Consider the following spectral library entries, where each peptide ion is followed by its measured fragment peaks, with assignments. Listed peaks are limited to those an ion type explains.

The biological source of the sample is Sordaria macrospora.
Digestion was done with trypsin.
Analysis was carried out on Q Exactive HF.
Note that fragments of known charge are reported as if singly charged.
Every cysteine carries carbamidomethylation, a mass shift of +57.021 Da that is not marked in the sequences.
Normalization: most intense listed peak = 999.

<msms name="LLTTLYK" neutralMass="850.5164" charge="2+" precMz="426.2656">
<mz>86.097 199.181 129.103 136.076 625.356 310.177 298.177 147.113 227.176 84.082 130.087 738.445 423.262 316.188 524.310 215.140 185.093 720.429 74.061 292.166 203.103 187.145</mz>
<height>999 343 204 187 167 132 104 102 68 65 45 45 44 36 26 26 23 19 17 17 16 13</height>
<label>"immonium L/I" "a2" "y1-H2O" "immonium Y" "y5" "y2" "LTT-H2O internal" "y1" "b2" "immonium K-NH3" "y1-NH3" "y6" "y3" "LTT internal" "y4" "LT internal" "TT-H2O internal" "y6-H2O" "immonium T" "y2-H2O" "TT internal" "LT-CO internal"</label>
</msms>
Assignment confidence: 0.99

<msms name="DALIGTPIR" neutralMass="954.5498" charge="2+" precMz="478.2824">
<mz>86.097 543.326 656.411 187.072 300.156 70.066 175.120 199.181 159.077 525.313 143.118 368.229 199.108 385.256 227.176 486.305 769.499 638.402 183.150 171.113 158.093 211.145</mz>
<height>999 449 267 245 201 184 137 111 102 76 74 61 43 42 38 29 29 21 20 20 18 17</height>
<label>"immonium L/I" "y5" "y6" "b2" "b3" "immonium P" "y1" "LI-CO internal" "a2" "y5-H2O" "IG-CO internal" "y3-NH3" "TP internal" "y3" "LI internal" "y4" "y7" "y6-H2O" "PI-CO internal" "IG internal" "y1-NH3" "PI internal"</label>
</msms>
Assignment confidence: 0.99

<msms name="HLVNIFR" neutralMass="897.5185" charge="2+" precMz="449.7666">
<mz>110.072 72.082 648.384 223.156 251.151 761.470 898.528 86.097 175.119 549.316 185.165 332.209 120.081 327.202 213.160 214.118 158.092 228.134 532.283 440.758 322.190 464.260 435.270 350.219</mz>
<height>999 707 661 560 456 442 256 236 198 160 129 100 77 70 68 58 45 26 22 20 19 18 18 16</height>
<label>"immonium H" "immonium V" "y5" "a2" "b2" "y6" "precursor" "immonium L/I" "y1" "y4" "LV-CO internal" "b3-H2O" "immonium F" "LVN internal" "LV internal" "VN internal" "y1-NH3" "NI internal" "y4-NH3" "precursor-H2O(2+)" "y2" "b4" "y3" "b3"</label>
</msms>
Assignment confidence: 0.99